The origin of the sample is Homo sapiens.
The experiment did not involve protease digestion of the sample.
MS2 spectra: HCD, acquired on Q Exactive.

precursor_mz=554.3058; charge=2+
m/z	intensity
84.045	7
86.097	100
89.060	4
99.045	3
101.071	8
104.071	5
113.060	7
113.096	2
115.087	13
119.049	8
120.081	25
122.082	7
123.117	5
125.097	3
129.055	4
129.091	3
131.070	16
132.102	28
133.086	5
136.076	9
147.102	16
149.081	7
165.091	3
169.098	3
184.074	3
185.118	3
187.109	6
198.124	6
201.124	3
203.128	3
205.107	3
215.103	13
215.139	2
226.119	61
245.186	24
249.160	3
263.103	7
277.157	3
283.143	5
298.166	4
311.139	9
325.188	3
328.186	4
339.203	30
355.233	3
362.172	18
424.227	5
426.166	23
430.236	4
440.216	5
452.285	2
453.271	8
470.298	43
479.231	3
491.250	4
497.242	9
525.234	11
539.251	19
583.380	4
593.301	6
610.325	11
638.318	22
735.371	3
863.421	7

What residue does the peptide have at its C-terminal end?
Leucine or isoleucine, i.e. L/I.

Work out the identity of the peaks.
132.102 is y1 +L, 245.186 is y2 +L, 470.298 is y4 +PQ, 583.380 is y5 +L, 215.103 is b2 +VD, 362.172 is b3 +F, 525.234 is b4 +Y, 638.318 is b5 +L, 735.371 is b6 +P, 863.421 is b7 +Q, 355.233 is y3-H2O, 452.285 is y4-H2O, 453.271 is y4-NH3, 187.109 is a2, 497.242 is a4, 610.325 is a5, 198.124 is int PQ-CO, 226.119 is int PQ, 249.160 is int YL-CO, 263.103 is int DF, 277.157 is int YL, 283.143 is int FY-CO, 311.139 is int FY, 339.203 is int LPQ, 426.166 is int DFY, 539.251 is int DFYL, 84.045 is immonium Q-NH3, 86.097 is immonium L/I, 101.071 is immonium Q, 120.081 is immonium F, 136.076 is immonium Y

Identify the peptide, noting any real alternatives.
VDFYLPQLL (99%)

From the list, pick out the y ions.
y1, y2, y4 and y5.

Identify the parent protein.
Phosphatidylinositol 4-kinase beta (PI4KB, Q9UBF8), residues 172 to 180.